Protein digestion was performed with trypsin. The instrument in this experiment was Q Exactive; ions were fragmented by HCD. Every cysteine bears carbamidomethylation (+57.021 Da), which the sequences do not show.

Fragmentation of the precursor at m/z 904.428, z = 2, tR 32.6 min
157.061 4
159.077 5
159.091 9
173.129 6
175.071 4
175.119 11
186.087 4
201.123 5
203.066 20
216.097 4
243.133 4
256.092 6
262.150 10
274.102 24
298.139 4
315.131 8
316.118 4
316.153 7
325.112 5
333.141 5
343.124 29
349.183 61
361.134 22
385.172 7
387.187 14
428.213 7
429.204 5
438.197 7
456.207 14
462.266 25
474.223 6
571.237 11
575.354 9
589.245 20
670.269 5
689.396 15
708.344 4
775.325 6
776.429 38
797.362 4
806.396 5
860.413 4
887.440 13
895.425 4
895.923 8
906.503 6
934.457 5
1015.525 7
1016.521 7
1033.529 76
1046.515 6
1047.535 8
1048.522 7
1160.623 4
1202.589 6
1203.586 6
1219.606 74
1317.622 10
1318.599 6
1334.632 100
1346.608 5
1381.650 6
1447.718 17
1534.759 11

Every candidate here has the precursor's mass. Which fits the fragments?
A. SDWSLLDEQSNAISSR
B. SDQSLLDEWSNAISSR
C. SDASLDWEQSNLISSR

The answer is C. The b and y ions that match come to 7 for A, 6 for B and 18 for C.

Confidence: near certain, 99%
Explained peaks: {"y1": 175.119, "y2": 262.150, "y3": 349.183, "y4": 462.266, "y5": 575.354, "y6": 689.396, "y7": 776.429, "y9": 1033.529, "y10": 1219.606, "y11": 1334.632, "y12": 1447.718, "y13": 1534.759, "b2": 203.066, "b3": 274.102, "b4": 361.134, "b5": 474.223, "b6": 589.245, "b7": 775.325, "y9-H2O": 1015.525, "y10-NH3": 1202.589, "y11-NH3": 1317.622, "b3-H2O": 256.092, "b4-H2O": 343.124, "b5-H2O": 456.207, "b6-H2O": 571.237, "a2": 175.071, "a4": 333.141, "parent-H2O²⁺": 895.425, "parent-NH3²⁺": 895.923, "int. AS": 159.077, "int. SL-CO": 173.129, "int. SL": 201.123, "int. QS": 216.097, "int. SLD-H2O": 298.139, "int. SLD": 316.153, "int. DASL": 387.187, "Imm-W": 159.091, "y9-H2O M+1": 1016.521, "y10-NH3 M+1": 1203.586}